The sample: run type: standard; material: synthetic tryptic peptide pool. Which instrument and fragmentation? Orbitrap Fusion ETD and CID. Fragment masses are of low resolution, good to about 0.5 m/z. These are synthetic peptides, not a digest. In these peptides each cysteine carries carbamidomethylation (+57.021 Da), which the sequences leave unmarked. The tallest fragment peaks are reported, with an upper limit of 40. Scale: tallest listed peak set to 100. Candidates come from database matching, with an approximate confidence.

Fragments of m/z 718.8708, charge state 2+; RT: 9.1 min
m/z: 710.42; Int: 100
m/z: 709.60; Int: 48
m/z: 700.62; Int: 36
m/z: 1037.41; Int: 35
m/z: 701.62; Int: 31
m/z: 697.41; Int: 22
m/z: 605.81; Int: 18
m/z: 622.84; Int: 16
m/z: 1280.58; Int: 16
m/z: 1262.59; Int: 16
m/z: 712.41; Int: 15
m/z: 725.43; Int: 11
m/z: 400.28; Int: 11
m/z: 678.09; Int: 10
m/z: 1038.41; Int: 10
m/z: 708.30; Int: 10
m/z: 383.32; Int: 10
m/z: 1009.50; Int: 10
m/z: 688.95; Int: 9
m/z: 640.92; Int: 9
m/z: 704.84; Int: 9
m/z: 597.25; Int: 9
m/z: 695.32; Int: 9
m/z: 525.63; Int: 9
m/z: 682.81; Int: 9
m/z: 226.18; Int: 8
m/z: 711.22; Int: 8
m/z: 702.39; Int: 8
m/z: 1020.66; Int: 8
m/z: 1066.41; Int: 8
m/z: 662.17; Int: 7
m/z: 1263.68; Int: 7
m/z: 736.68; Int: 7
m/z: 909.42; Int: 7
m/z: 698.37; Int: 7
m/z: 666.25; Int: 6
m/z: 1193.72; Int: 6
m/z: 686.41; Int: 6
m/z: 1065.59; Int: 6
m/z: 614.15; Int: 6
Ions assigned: y(3) 400.28, y(6) 712.41, y(9) 1065.59, y(10) 1193.72, y(11) 1280.58, y(11)++ 640.92, b(5) 597.25, b(6) 725.43, b(8) 909.42, b(9) 1037.41, b(11) 1262.59, y(3)-NH3 383.32, y(6)-NH3 695.32, b(2)-H2O 226.18, b(6)-NH3 708.30, b(9)-NH3 1020.66, a(6) 697.41, a(9) 1009.50, p-H2O++ 709.60, b(9) 13C 1038.41
Likeliest peptide: RSQPQQPSQPQR
Posterior probability: 0.99
Also possible: n/a
PTMs: none
Formula: C58H97N23O20
Error: -0.7 ppm
Matched intensity: 46%
Bonds covered: 8 of 11
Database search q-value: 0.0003